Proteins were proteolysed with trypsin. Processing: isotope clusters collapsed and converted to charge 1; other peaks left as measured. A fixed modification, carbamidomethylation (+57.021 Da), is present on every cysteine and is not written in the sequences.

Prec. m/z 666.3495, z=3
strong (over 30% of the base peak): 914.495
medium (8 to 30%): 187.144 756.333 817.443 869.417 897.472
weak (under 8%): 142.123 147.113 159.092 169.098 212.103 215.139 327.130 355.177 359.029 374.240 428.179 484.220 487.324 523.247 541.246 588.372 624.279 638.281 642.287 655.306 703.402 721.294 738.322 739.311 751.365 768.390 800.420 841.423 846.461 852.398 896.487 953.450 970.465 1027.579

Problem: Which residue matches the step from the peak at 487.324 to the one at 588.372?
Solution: They sit 101.048 apart, and that matches threonine (T) (residue mass 101.048).

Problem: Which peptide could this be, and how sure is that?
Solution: LTPAWEGTNLPNDTLNLK, probability 0.99

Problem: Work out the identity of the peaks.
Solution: 147.113 -> y1, 159.092 -> immonium W, 169.098 -> int. PA, 187.144 -> a2, 212.103 -> int. PN, 215.139 -> b2, 327.130 -> int. PND, 355.177 -> int. PAW, 374.240 -> y3, 428.179 -> int. PNDT, 484.220 -> int. PAWE, 487.324 -> y4, 588.372 -> y5, 642.287 -> int. PAWEGT, 655.306 -> int. PNDTLN, 703.402 -> y6, 800.420 -> y7-NH3, 817.443 -> y7, 896.487 -> y8-H2O, 897.472 -> y8-NH3, 914.495 -> y8, 970.465 -> b9, 1027.579 -> y9

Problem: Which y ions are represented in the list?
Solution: y1, y3, y4, y5, y6, y7, y8 and y9.

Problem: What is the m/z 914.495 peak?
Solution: The ion y8 accounts for m/z 914.495: the last 8 residues (PNDTLNLK), charge 1+.